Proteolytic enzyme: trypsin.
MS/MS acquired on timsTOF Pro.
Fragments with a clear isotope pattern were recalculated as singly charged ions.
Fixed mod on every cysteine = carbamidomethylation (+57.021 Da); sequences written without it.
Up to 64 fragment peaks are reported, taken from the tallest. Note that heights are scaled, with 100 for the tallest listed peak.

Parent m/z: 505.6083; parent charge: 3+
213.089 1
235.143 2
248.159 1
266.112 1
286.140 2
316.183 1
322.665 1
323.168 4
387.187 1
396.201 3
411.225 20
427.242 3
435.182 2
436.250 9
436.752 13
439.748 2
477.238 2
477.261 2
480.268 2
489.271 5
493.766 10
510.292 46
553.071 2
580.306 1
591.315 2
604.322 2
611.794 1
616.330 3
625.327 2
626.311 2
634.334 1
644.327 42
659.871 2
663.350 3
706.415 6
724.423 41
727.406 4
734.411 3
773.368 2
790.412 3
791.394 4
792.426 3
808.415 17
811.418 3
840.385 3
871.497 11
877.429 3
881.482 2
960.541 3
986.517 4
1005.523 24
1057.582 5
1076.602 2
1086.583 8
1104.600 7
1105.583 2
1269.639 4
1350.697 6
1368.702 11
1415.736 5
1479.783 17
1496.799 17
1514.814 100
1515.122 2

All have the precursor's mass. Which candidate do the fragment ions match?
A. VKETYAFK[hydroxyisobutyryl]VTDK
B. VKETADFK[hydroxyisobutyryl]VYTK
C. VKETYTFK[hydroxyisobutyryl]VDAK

The peptide is VKETADFK[hydroxyisobutyryl]VYTK (B).

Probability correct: 90%
Annotation:
mz,ion
248.159,y2
411.225,y3
510.292,y4
724.423,y5
871.497,y6
436.250,y6++
986.517,y7
493.766,y7++
1415.736,y11
644.327,b6
322.665,b6++
791.394,b7
396.201,b7++
1005.523,b8
1104.600,b9
634.334,b10++
1368.702,b11
706.415,y5-H2O
427.242,y6-H2O++
1269.639,y10-H2O
626.311,b6-H2O
1086.583,b9-H2O
625.327,b10-H2O++
1350.697,b11-H2O
616.330,a6
1076.602,a9
1514.814,parent
477.238,int(DFK[hydroxyisobutyryl])